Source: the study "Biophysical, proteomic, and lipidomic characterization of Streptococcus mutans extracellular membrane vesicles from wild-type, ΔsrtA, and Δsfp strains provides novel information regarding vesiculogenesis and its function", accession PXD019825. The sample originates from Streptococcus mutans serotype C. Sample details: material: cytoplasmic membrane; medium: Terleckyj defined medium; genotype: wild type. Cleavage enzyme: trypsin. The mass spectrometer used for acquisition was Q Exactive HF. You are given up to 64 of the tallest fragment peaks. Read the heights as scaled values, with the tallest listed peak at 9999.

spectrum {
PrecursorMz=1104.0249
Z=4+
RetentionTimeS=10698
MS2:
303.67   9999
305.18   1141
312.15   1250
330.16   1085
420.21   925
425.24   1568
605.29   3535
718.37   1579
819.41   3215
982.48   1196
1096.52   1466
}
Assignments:
mz,ion
305.18,y3+ +TGK
420.21,y4+ +D
605.29,y6+ +NA
718.37,y7+ +I
819.41,y8+ +T
982.48,y9+ +Y
1096.52,y10+ +N
330.16,b3+ +EVT
312.15,b3-H2O+
425.24,b4-H2O+
Best hit: EVTLLTVEQDIDDGVTEFEVEFTKDATEYNYTINADTGK (toss-up)
Measured neutral mass: 4412.070 Da